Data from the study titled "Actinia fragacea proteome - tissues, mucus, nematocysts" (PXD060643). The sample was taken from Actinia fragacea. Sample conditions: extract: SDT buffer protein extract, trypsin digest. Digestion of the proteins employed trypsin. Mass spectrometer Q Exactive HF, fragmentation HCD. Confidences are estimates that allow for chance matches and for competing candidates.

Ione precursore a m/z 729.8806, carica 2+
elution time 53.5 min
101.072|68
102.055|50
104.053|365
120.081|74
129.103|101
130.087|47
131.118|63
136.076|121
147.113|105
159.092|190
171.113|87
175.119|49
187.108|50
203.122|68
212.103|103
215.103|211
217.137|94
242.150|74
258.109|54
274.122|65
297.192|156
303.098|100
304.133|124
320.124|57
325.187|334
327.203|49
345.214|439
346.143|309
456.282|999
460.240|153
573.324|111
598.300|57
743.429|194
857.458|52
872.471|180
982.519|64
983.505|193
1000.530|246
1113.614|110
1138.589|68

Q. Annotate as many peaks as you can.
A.
147.11  y1
345.21  y3
460.24  y4
573.32  y5
743.43  y7
872.47  y8
1000.53  y9
1113.61  y10
215.10  b2
346.14  b3
129.10  y1-H2O
130.09  y1-NH3
327.20  y3-H2O
982.52  y9-H2O
983.51  y9-NH3
187.11  a2
171.11  internal GI
242.15  internal IQ
258.11  internal QE
101.07  imm Q
102.06  imm E
104.05  imm M

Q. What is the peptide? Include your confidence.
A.
- VDMIQEGIIDPTK: very strong, 99%

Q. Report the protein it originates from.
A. 60 kDa heat shock protein, mitochondrial-like (LOC116296731, A0A6P8HZE9, Actinia tenebrosa), residues 520 to 532.